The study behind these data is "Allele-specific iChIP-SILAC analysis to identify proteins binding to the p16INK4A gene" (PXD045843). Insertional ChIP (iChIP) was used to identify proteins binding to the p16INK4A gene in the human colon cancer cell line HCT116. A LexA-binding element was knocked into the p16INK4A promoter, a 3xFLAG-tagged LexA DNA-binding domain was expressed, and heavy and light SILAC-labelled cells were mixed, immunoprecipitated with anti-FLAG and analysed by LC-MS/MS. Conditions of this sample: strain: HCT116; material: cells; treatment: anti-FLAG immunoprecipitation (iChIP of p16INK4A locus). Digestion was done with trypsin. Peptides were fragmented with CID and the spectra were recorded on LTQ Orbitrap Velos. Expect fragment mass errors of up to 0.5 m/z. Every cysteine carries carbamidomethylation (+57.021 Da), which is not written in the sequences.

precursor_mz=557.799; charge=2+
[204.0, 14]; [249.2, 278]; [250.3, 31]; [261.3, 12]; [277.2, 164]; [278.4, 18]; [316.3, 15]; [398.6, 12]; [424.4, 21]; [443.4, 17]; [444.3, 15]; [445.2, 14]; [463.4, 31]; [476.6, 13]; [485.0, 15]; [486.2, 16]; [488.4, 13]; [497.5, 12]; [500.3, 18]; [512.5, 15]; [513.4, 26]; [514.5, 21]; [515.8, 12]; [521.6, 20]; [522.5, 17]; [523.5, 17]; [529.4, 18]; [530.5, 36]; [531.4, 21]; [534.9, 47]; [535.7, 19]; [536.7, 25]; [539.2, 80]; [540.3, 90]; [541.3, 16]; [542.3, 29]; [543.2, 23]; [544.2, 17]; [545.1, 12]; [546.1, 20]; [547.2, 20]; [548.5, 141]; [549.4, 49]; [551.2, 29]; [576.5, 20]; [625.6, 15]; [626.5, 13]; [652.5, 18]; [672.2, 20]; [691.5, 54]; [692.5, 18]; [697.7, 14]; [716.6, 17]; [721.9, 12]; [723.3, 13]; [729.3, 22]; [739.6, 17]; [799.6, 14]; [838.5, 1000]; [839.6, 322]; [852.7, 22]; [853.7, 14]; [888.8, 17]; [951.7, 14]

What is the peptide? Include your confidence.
{"YIFDLFYK[Label:13C(6)]": "confident"}

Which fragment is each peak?
y6 = 838.5, y6 isotope = 839.6, a2 = 249.2, b2 = 277.2, prec-H2O++ = 548.5, y5 = 691.5, y3 = 463.4, b3 = 424.4, y4 = 576.5, y5 isotope = 692.5

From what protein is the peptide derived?
Protein BUD31 homolog (BUD31, P41223), residues 59 to 66.

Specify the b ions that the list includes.
b2 and b3.